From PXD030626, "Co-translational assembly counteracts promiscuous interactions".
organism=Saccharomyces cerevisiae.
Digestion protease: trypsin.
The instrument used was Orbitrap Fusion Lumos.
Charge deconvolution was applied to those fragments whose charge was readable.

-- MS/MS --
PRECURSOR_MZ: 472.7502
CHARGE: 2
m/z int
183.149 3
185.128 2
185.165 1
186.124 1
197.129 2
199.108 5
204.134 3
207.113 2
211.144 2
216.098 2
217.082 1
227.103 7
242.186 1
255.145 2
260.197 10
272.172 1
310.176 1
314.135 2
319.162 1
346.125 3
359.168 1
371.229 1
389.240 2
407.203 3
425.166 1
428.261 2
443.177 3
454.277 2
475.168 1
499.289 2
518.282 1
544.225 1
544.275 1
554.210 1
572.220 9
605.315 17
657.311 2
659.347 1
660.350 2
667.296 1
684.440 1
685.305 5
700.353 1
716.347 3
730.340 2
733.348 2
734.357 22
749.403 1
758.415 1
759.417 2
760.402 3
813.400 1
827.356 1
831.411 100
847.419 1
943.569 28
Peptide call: IPESEELK
Certainty: 99%
PTMs: none | Molecular formula: C41H69N9O16 | Calculated monoisotopic mass: 943.4862 Da | Precursor mass error: -0.4 ppm | Protein: Protein DOP1 (DOP1, Q03921) | Location: 632-639 | Organism: Saccharomyces cerevisiae
Ion assignments: 260.197 = y(2); 389.240 = y(3); 518.282 = y(4); 605.315 = y(5); 734.357 = y(6); 831.411 = y(7); 211.144 = b(2); 685.305 = b(6); 242.186 = y(2)-H2O; 371.229 = y(3)-H2O; 716.347 = y(6)-H2O; 359.168 = y(6)-NH3^2; 813.400 = y(7)-H2O; 407.203 = y(7)-H2O^2; 667.296 = b(6)-H2O; 183.149 = a(2); 657.311 = a(6); 199.108 = int. PE-CO; 217.082 = int. ES; 227.103 = int. PE; 314.135 = int. PES; 346.125 = int. ESE; 443.177 = int. PESE; 475.168 = int. ESEE; 572.220 = int. PESEE